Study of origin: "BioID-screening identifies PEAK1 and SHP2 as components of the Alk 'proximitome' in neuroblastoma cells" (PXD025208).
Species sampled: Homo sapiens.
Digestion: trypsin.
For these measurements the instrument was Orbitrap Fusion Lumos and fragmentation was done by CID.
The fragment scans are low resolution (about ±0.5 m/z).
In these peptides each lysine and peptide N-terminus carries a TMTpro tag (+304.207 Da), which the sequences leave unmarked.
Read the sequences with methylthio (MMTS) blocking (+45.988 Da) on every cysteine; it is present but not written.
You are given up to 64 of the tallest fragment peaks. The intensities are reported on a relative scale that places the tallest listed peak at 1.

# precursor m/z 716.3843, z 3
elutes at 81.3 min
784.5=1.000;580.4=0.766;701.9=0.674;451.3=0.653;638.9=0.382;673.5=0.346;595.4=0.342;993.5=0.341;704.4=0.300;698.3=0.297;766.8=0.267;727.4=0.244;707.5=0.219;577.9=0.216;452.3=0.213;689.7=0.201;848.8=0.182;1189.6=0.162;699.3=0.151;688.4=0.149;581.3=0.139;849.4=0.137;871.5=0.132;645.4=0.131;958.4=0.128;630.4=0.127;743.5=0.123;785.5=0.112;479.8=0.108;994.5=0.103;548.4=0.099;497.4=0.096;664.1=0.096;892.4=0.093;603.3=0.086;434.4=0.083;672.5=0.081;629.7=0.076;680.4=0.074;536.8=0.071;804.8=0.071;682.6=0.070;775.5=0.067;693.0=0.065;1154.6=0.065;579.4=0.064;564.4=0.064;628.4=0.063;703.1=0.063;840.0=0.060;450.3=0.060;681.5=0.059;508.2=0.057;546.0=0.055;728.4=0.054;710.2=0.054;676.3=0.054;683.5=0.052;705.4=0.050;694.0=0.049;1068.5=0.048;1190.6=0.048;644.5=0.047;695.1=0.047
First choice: EPVICTPVSSGFEK
ID confidence: 99%
Mods: only the fixed ones
Formula: C83[13C]14H157N17[15N]4O28S2
Theoretical neutral mass: 2146.1299 Da
Explained intensity: 65%
Bond coverage: 11 of 13
Source protein: Gem-associated protein 5 (GEMIN5, Q8TEQ6)
Protein positions: 802-815
Taxon: Homo sapiens
Precursor neutral mass: 2146.131 Da
Order not shown by the fragments: P2-V3, S10-G11
Peak annotations:
784.5: y4 or b12(2+)
580.4: y2
701.9: b11-H2O(2+)
451.3: y1
638.9: b9(2+)
673.5: b10-H2O(2+)
595.4: b8(2+)
993.5: b6
727.4: y3
577.9: y8(2+)
452.3: y1 iso1
1189.6: b8
581.3: y2 iso1
871.5: y5
958.4: y6
630.4: b3
743.5: b4
479.8: y6(2+)
994.5: b6 iso1
892.4: b5
434.4: b1
536.8: b7-H2O(2+)
775.5: b12-H2O(2+)
1154.6: y8
628.4: y9(2+)
840.0: b13-H2O(2+)
546.0: b7(2+)
728.4: y3 iso1
1190.6: b8 iso1